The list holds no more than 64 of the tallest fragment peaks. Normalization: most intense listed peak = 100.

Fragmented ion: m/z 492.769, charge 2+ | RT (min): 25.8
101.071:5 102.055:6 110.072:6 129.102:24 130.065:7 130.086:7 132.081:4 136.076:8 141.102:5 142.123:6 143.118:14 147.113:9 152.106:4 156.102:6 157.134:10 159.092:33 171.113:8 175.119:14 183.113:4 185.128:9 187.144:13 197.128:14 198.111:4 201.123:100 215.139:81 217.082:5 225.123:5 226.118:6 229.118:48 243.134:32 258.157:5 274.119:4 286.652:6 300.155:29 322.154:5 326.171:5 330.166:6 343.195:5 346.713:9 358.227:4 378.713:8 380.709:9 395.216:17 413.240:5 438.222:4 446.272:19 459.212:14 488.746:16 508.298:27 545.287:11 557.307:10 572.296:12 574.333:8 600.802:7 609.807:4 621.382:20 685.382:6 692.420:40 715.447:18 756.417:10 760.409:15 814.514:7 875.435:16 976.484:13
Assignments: {"immonium H": 110.072, "y1": 175.119, "a2": 201.123, "b2": 229.118, "y2-CH4SO": 258.157, "y4 2+": 286.652, "b3": 300.155, "y2": 322.154, "y5 2+": 343.195, "y6-CH4SO 2+": 346.713, "y6 2+": 378.713, "y3-CH4SO": 395.216, "b4": 413.240, "y3": 459.212, "y4-CH4SO": 508.298, "y4": 572.296, "y5-CH4SO": 621.382, "y5": 685.382, "y6-CH4SO": 692.420, "y6": 756.417}
Ranking:
* DIALLHM(+15.99)R, 99%
Chemical formula: C42H73N13O12S | Matched intensity: 43% | Backbone bonds with an ion: 6 of 7 | Measured neutral mass: 983.523 Da

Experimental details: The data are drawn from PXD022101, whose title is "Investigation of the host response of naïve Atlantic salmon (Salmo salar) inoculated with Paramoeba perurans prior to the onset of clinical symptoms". Sample origin: Salmo salar. Sample details: material: blood serum. The peptides come from proteins digested with trypsin. Instrument: Q Exactive (fragmentation by HCD).